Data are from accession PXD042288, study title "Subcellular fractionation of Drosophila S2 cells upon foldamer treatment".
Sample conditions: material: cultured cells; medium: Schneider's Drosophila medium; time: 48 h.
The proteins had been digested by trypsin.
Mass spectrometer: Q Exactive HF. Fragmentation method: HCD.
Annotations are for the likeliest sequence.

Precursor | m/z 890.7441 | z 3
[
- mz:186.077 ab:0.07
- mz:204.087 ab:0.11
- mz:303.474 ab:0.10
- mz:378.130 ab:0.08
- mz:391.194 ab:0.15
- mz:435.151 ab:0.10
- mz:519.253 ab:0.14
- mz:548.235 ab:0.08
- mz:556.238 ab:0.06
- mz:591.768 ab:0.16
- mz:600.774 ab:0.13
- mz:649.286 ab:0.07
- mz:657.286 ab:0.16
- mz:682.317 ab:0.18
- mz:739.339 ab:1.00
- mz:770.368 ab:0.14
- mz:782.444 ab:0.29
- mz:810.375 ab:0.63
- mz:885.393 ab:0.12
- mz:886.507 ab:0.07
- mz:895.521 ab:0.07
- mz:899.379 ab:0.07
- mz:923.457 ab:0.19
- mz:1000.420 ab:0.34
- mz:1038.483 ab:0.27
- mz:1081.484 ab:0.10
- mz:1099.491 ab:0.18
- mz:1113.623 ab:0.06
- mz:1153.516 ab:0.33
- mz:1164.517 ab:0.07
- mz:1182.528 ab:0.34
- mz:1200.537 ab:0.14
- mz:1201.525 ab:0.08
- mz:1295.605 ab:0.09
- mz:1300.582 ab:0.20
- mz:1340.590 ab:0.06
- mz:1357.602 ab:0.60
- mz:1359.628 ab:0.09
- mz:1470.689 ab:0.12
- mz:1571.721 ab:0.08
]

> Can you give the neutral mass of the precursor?
Computed: 2669.210 Da. Method: (m/z − 1.00728) × 3.

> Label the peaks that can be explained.
* 378.130 = internal FDD
* 391.194 = y3
* 435.151 = internal GFDD
* 519.253 = y4
* 556.238 = internal PDASGQ
* 657.286 = b7
* 682.317 = y5
* 739.339 = y6
* 770.368 = b8
* 810.375 = y7
* 885.393 = b9
* 923.457 = y8
* 1000.420 = b10
* 1038.483 = y9
* 1081.484 = b11-H2O
* 1099.491 = b11
* 1153.516 = y10
* 1182.528 = b12-H2O
* 1200.537 = b12
* 1295.605 = b13-H2O
* 1300.582 = y11
* 1340.590 = y12-NH3
* 1357.602 = y12
* 1470.689 = y13
* 1571.721 = y14

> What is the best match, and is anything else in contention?
TPDASGQIDDVTLGFDDLAGYQSER, probability 0.99

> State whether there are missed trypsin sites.
Missed cleavages: none.

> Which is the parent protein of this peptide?
Galactose mutarotase (CG10467-RA, C5WLR2), residues 57 to 81 (other genes whose proteins hold it: 1).

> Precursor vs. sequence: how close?
A theoretical m/z of 890.7437 puts the error at +0.4 ppm.